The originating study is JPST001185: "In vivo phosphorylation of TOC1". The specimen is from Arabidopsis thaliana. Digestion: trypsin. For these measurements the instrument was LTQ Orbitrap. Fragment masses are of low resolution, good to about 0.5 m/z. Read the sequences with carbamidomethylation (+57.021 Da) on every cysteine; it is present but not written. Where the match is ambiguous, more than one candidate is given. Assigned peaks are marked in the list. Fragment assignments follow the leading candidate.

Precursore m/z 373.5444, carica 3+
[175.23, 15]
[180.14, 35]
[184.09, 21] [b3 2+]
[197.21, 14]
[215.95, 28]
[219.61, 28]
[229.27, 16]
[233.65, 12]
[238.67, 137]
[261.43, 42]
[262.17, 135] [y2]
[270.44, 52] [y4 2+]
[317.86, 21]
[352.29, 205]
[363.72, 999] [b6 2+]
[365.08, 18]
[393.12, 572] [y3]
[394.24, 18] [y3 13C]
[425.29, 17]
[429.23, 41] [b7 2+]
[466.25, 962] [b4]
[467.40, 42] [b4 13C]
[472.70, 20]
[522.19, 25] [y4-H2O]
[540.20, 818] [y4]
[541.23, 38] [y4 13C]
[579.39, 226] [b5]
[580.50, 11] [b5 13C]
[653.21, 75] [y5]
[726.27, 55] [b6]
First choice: RIPVIM[+15.9949]MSR
Posterior probability: 99%
Lower-ranked matches: n/a
PTMs: oxidation on M6 | Theoretical neutral mass: 1117.6100 Da | Error: +1.2 ppm | Measured neutral mass: 1117.611 Da | Order not shown by the fragments: R1-P3, S8-R9